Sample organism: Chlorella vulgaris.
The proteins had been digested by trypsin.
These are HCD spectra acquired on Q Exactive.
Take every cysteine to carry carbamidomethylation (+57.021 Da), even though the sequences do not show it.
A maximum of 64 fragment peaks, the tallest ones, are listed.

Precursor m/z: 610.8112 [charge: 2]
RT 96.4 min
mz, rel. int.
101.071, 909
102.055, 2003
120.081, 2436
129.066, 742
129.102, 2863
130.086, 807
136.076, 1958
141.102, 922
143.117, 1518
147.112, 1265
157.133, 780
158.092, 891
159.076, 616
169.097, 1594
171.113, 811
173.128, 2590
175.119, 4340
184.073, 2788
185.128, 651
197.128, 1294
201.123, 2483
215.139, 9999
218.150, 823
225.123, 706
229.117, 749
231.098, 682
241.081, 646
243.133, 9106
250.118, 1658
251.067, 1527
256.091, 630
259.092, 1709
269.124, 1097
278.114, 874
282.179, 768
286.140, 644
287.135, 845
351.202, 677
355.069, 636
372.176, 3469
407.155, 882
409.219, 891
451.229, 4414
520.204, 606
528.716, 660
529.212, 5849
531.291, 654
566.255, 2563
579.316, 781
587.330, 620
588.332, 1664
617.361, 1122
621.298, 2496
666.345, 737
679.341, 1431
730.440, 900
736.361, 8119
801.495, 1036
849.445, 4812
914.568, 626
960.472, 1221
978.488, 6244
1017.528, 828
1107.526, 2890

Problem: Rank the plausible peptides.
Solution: IEELGLDFER, probability 99%

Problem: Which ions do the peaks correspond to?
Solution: a_2 (215.14) | b_2 (243.13) | y_6 (736.36) | y_8 (978.49) | y_7 (849.45) | y_3 (451.23) | y_1 (175.12) | b_3 (372.18) | y_9 (1107.53) | y_4 (566.26) | internal LD-CO (201.12) | immonium F (120.08) | immonium E (102.06) | internal EE (259.09) | internal LG-CO (143.12) | y_5 (679.34) | y_8-H2O (960.47) | y_1-NH3 (158.09) | y_2-NH3 (287.14) | internal LG (171.11) | internal LD (229.12) | b_2-H2O (225.12) | internal EE-CO (231.10) | internal EE-H2O (241.08) | internal GLD (286.14)
Looks chimeric with: NYEADSAPALALNATIAK, charge 3, m/z 611.65; its peaks: y_1 (147.11) | y_2 (218.15) | b_2 (278.11) | b_3 (407.16) | y_6 (617.36) | y_7 (730.44) | y_9 (914.57)